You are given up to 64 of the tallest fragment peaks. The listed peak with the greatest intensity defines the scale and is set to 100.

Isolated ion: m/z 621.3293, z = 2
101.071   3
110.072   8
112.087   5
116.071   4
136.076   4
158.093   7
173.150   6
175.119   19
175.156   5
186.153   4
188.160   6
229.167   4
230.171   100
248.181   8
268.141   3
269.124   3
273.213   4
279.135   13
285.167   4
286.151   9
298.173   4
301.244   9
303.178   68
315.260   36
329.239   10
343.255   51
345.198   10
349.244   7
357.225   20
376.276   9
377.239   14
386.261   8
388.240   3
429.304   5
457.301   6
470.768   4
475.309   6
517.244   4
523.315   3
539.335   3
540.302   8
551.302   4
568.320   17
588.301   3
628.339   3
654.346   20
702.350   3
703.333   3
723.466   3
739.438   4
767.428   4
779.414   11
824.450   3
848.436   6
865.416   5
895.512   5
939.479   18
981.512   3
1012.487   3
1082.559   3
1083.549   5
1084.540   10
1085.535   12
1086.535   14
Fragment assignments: 175.119 [y1 +R] | 303.178 [y2 +Q] | 702.350 [y6] | 865.416 [y7 +Y] | 377.239 [b1 +[+229.1629]-F] | 540.302 [b2 +Y] | 654.346 [b3 +N] | 767.428 [b4 +I] | 824.450 [b5 +G] | 939.479 [b6 +D] | 158.093 [y1-NH3] | 285.167 [y2-H2O] | 286.151 [y2-NH3] | 349.244 [a1] | 739.438 [a4] | 101.071 [immonium Q] | 112.087 [immonium R-NH3] | 136.076 [immonium Y] | 230.171 [tag ion]
Assignment: [+229.1629]-FYNIGDQR
Chance of being right: 99%
Next best: none in contention
PTMs: a TMT 6/10/11-plex tag on the N-terminus; Formula: C53[13C]4H85N14[15N]O16; Mass error: +3.0 ppm; Share of listed intensity explained: 46%; Cleavages seen: 7 of 7; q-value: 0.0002; Protein: Target of Nesh-SH3 (ABI3BP, Q7Z7G0); Taxon: Homo sapiens; Measured neutral mass: 1240.644 Da; Stretches of unproven order: none

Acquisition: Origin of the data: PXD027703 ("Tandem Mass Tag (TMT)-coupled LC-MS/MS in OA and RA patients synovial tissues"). Origin (species): Homo sapiens. The sample: run type: fraction series; material: synovial tissue; mixed groups: rheumatoid arthritis pools and osteoarthritis pools; extract: high pH reversed-phase peptide fraction. Cleavage enzyme: trypsin. Instrument: Q Exactive, HCD.